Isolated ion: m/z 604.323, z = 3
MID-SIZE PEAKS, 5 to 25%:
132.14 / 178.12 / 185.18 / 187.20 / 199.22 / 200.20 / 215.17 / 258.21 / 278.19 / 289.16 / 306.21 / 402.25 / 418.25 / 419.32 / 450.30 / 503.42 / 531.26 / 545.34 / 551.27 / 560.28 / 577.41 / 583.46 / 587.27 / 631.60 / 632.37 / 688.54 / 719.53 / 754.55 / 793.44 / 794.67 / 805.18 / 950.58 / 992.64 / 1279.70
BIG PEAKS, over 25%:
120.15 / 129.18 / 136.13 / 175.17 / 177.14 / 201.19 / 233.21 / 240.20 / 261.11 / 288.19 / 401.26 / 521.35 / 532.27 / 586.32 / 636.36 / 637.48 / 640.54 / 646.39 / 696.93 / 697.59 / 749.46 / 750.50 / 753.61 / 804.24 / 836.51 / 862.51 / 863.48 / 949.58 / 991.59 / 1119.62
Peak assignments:
y1+ +R 175.17
y3+ +FK 450.30
y4+ +A 521.35
y4++ 261.11
y5+ +D 636.36
y6+ +L 749.46
y7+ +L 862.51
y8+ +E 991.59
y9+ +Q 1119.62
y9++ 560.28
y10+ +C[+57.0215] 1279.70
y10++ 640.54
y11++ +L 696.93
y12++ +I 753.61
y13++ +T 804.24
b2+ +[+57.0215]-FT 306.21
b7+ 949.58
b3-H2O+ 401.26
a1+ 177.14
a2+ 278.19
b2-H2O+ or y7+++ 288.19
imm. F 120.15
y5+ isotope 637.48
y6+ isotope 750.50
y7+ isotope 863.48
b7+ isotope 950.58
y8+ isotope 992.64
Matches:
* [+57.0215]-FTILC[+57.0215]QELLDAFKR, 70%
Precursor neutral mass: 1809.947 Da

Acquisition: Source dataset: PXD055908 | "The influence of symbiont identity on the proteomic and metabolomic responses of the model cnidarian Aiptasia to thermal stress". The material is from Exaiptasia diaphana. Host fraction separated from symbionts by centrifugation, freeze-dried; proteins from metabolite-extraction pellet by filter-aided prep (SDC, reduction, alkylation, trypsin), C18 desalting; nanoLC C18 gradient, Orbitrap Fusion Lumos DDA top-20 HCD, ion-trap MS2. Experimental condition: material: host tissue fraction (symbionts removed). Peptides were produced with trypsin as the protease. These are HCD spectra acquired on Orbitrap Fusion Lumos. Low-resolution MS/MS; allow 0.5 m/z on fragment masses.